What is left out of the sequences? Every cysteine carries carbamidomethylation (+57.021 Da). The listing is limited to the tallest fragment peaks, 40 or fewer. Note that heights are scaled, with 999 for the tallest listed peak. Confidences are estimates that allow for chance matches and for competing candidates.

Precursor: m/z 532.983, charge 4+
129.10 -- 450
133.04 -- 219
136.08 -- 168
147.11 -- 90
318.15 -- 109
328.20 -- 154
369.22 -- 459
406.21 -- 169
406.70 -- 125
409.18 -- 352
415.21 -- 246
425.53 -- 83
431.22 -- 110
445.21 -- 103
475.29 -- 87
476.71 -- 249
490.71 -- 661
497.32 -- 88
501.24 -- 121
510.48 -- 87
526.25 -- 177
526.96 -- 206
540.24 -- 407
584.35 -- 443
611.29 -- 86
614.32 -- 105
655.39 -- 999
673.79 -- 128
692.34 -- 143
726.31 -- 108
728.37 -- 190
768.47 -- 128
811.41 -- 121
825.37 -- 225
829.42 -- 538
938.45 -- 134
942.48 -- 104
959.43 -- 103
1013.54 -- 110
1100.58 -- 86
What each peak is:
147.11 y1 +K
475.29 y4 +TNL
692.34 y6 +CG
431.22 b3 +HRH
409.18 b6^2 +PEC
490.71 b7^2 +Y
540.24 b8^2 +V
129.10 y1-H2O
133.04 C(cam) immonium
136.08 Y immonium
Leading candidate: HRHPECYVCT(-h2o)DCGTNLK
Reliability: very weak, 20%
Could also be: HRHPECYVCTD(-h2o)CGTNLK [very weak, 20%]
These differ only in where the modification sits.

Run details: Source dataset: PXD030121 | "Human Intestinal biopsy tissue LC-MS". Organism: Homo sapiens. Protein digestion was performed with trypsin. Note that the data were acquired on Orbitrap Exploris 480 with HCD fragmentation.